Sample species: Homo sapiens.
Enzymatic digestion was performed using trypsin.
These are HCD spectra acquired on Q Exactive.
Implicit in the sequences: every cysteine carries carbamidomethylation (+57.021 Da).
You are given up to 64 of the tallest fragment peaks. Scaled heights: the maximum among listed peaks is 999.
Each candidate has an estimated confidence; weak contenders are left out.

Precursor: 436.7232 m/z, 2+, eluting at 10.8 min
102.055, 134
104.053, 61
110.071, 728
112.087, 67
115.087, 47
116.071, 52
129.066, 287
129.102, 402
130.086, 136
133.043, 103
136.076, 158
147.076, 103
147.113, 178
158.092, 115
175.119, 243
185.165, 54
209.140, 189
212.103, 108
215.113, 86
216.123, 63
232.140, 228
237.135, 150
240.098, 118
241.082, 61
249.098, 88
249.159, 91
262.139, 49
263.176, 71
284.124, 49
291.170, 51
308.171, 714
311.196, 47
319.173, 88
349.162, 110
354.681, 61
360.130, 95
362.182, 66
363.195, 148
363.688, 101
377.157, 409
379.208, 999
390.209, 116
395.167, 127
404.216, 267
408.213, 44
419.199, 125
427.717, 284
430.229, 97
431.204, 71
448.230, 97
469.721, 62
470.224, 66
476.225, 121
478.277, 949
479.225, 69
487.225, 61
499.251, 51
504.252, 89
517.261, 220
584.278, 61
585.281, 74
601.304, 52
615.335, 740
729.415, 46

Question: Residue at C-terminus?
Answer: R = arginine.

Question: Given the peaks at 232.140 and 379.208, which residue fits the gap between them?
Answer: The residue mass of phenylalanine (F) is 147.068, which matches the gap of 147.068.

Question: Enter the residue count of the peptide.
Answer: The peptide is 7 residues long.

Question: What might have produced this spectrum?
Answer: EQHVFGR
Confidence: 99%

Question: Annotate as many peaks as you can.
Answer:
ion	m/z
y1	175.119
y2	232.140
y3	379.208
y4	478.277
y5	615.335
y5^2+	308.171
b3	395.167
y1-17	158.092
y2-17	215.113
y3-17	362.182
y6-17^2+	363.688
b2-18	240.098
b2-17	241.082
b3-18	377.157
b4-18	476.225
a1	102.055
parent-18^2+	427.717
internal HV-28	209.140
internal HV	237.135
immonium H	110.071
immonium R-17	112.087

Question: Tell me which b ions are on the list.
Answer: b3.

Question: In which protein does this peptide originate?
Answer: Ras-interacting protein 1 (RASIP1, Q5U651), residues 403 to 409.